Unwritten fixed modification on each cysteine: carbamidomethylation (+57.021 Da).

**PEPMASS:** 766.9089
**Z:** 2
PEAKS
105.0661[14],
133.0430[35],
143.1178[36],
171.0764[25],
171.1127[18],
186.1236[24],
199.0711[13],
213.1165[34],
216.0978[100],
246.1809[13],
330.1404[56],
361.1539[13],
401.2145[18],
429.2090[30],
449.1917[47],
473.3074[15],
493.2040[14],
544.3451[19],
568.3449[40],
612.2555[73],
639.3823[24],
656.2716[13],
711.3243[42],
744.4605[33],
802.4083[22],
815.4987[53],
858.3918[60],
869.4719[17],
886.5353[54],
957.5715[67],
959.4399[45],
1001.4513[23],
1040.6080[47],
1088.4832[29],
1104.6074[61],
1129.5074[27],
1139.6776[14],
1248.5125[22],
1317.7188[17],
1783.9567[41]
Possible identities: {"SQNVM(ox)AAASIANIVK": "very high"}
Mods: oxidation on M5; Precursor error: +0.3 ppm; Bond coverage: 10 of 14; Protein: T-complex protein 1 subunit alpha (TCP1, P17987); Neutral mass: 1531.803 Da
Ion assignments:
* 199.0711 = b2-NH3+
* 216.0978 = b2+
* 246.1809 = y2+
* 330.1404 = b3+
* 361.1539 = internal NVM(ox)
* 401.2145 = a4+
* 429.2090 = b4+
* 473.3074 = y4+
* 544.3451 = y5+
* 744.4605 = y7+
* 815.4987 = y8+
* 886.5353 = y9+
* 957.5715 = y10+
* 1040.6080 = y11-CH4SO+
* 1104.6074 = y11+
* 1139.6776 = y12-CH4SO+
* 1317.7188 = y13+

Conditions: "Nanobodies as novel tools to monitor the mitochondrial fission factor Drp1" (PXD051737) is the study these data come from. Organism: Homo sapiens. The sample: strain: U2OS; material: cell lysate pull-down (bound fraction); extract: nanotrap immunoprecipitation. Digested with trypsin. Mass spectrometer: Q Exactive HF. The peak lists were processed by MaxQuant, which moves fragments of known charge to their 1+ m/z.